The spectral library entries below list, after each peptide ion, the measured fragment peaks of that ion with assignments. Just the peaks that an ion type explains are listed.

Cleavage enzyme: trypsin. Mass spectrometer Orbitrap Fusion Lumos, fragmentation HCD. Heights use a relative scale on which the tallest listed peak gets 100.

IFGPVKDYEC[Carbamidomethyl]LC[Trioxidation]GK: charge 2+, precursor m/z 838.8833
147.11 [30] "y1"
155.08 [5] "internal GP"
186.12 [8] "y2-H2O"
204.13 [100] "y2"
233.16 [24] "a2"
254.15 [6] "internal GPV"
261.16 [11] "b2"
318.18 [5] "b3"
325.22 [7] "internal PVK"
355.13 [93] "y3"
382.24 [5] "internal GPVK"
401.22 [6] "internal FGPV"
468.21 [19] "y4"
628.24 [20] "y5"
680.30 [8] "y11(2+)"
708.81 [11] "y12(2+)"
732.35 [7] "internal PVKDYE"
739.27 [8] "y6-H2O"
757.42 [9] "b7"
782.34 [8] "y13(2+)"
920.34 [7] "y7"
920.48 [12] "b8"
1035.37 [7] "y8"
1049.52 [14] "b9"
1163.46 [22] "y9"
1209.55 [17] "b10"
1294.64 [7] "a11"
1322.64 [24] "b11"
1359.59 [9] "y11"
1416.60 [30] "y12"
Estimated probability: 0.90

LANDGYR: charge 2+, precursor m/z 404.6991
87.05 [2] "immonium N"
112.09 [1] "immonium R-NH3"
136.08 [7] "immonium Y"
157.13 [42] "a2"
158.09 [8] "y1-NH3"
175.12 [25] "y1"
185.13 [18] "b2"
186.09 [2] "internal AN"
193.10 [4] "internal GY-CO"
202.08 [2] "internal ND-CO"
221.09 [3] "internal GY"
230.08 [7] "internal ND"
287.10 [5] "internal NDG"
301.11 [1] "internal AND"
304.13 [1] "y5-NH3(2+)"
321.15 [7] "y2-NH3"
336.12 [2] "internal DGY"
338.18 [3] "y2"
358.13 [1] "internal ANDG"
377.19 [1] "y3-H2O"
378.18 [8] "y3-NH3"
395.20 [100] "y3"
450.16 [1] "internal NDGY"
492.22 [2] "y4-H2O"
493.20 [7] "y4-NH3"
510.23 [18] "y4"
606.26 [2] "y5-H2O"
607.24 [21] "y5-NH3"
624.27 [76] "y5"
677.30 [1] "y6-H2O"
678.28 [15] "y6-NH3"
695.31 [83] "y6"
Estimated probability: 0.99

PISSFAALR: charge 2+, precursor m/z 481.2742
120.08 [1] "immonium F"
175.12 [9] "y1"
183.15 [54] "a2"
201.12 [2] "internal IS"
211.14 [13] "b2"
271.17 [2] "y2-NH3"
288.20 [1] "y2"
298.17 [4] "b3"
304.13 [3] "internal SSF-H2O"
322.14 [1] "internal SSF"
342.21 [3] "y3-NH3"
359.24 [3] "y3"
367.20 [1] "b4-H2O"
393.17 [2] "internal SSFA"
413.25 [1] "y4-NH3"
430.27 [5] "y4"
577.34 [7] "y5"
664.37 [14] "y6"
733.39 [4] "y7-H2O"
751.40 [100] "y7"
846.48 [3] "y8-H2O"
864.49 [21] "y8"
Estimated probability: 0.99

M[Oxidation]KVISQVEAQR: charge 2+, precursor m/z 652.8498
175.12 [9] "y1"
212.14 [22] "b2-CH4SO"
276.14 [35] "b2"
311.21 [13] "b3-CH4SO"
347.21 [3] "a3"
357.19 [8] "b3-H2O"
374.21 [9] "y3"
375.20 [40] "b3"
424.29 [4] "b4-CH4SO"
460.29 [3] "a4"
488.29 [10] "b4"
503.26 [5] "y4"
579.33 [4] "y10(2+)"
602.32 [7] "y5"
620.85 [23] "p-CH4SO(2+)"
713.36 [3] "y6-NH3"
730.38 [9] "y6"
817.41 [83] "y7"
912.49 [3] "y8-H2O"
930.49 [100] "y8"
1029.56 [73] "y9"
1157.66 [6] "y10"
Estimated probability: 0.99